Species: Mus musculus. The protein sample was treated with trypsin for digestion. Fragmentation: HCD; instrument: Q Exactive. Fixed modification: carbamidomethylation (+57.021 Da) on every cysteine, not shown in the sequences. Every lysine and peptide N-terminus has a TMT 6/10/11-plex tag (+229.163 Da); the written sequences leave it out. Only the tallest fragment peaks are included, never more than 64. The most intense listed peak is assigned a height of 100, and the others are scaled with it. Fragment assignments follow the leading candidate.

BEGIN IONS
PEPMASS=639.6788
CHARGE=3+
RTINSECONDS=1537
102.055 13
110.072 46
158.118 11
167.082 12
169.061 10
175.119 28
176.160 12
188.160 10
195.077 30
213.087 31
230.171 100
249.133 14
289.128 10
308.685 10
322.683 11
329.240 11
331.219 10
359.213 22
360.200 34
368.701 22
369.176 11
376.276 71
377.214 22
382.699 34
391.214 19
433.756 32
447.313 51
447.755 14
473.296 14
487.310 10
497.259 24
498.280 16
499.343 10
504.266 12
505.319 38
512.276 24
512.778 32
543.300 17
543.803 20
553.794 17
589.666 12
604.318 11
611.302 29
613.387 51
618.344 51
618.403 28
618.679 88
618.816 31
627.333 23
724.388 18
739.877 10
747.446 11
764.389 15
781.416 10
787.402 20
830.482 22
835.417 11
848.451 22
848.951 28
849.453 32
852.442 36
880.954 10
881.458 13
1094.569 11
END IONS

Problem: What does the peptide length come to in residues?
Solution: It has 11 residues.

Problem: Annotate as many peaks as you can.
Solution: 376.276 y1+ +K, 505.319 y2+ +E, 618.403 y3+ +L, 747.446 y4+ +E, 359.213 b1+ +E, 322.683 b3++ +RE, 781.416 b4+ +H, 391.214 b4++, 447.755 b5++ +L, 512.276 b6++ +E, 487.310 y2-H2O+, 830.482 y5-CH4SO+, 627.333 b3-NH3+, 764.389 b4-NH3+, 382.699 b4-NH3++, 331.219 a1+, 618.344 prec-CH4SO+++, 102.055 Imm-E, 110.072 Imm-H, 230.171 cleaved tag, 618.679 prec-CH4SO+++ iso1

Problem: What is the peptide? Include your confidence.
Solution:
1) EREHLEM(+15.99)ELEK 0.99

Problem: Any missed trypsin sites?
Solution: No cut occurred after R2, so the count is 1.

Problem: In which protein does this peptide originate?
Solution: Kinectin (Ktn1, Q61595), residues 1181 to 1191; the same sequence is also encoded elsewhere (other genes: 1).

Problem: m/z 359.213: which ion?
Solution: m/z 359.213, ion b1+, the first residue (E), charge 1+.